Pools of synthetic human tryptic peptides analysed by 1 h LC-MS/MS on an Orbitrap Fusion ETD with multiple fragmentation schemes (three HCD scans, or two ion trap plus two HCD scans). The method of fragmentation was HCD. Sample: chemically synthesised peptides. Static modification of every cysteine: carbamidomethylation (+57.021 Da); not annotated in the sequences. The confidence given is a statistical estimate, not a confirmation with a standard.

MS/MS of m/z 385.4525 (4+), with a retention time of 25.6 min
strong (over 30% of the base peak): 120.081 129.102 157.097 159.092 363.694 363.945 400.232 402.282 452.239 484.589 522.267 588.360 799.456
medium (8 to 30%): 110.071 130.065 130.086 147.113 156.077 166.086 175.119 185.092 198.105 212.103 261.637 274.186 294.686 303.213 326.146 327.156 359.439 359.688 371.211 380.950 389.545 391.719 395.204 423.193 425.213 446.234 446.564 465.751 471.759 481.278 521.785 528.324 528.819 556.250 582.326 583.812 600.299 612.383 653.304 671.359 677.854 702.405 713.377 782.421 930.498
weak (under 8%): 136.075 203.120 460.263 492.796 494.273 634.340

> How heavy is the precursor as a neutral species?
Applying (m/z − 1.00728) × 4 yields 1537.781 Da.

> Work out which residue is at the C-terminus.
Lysine, symbol K.

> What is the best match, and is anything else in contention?
SPSTHVMPNWVRK
Confidence: near certain, 99%

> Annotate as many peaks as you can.
y12++++ = 363.694, y6++ = 400.232, y12++++ iso1 = 363.945, y11+++ = 452.239, y6 = 799.456, y1-H2O = 129.102, y3 = 402.282, imm(W) = 159.092, y4 = 588.360, int(PSTHV) = 522.267, a2 = 157.097, y12+++ = 484.589, imm(H) = 110.071, y7++ = 465.751, y9+++ = 389.545, int(PN) = 212.103, y5 = 702.405, y6-NH3++ = 391.719, y9++ = 583.812, y2 = 303.213, y1 = 147.113, int(PSTHVM) = 653.304, y7 = 930.498, int(STHV) = 425.213, b2 = 185.092, y4++ = 294.686, int(STH) = 326.146, precursor-H2O++++ = 380.950, y11++ = 677.854, y1-NH3 = 130.086, y10++ = 634.340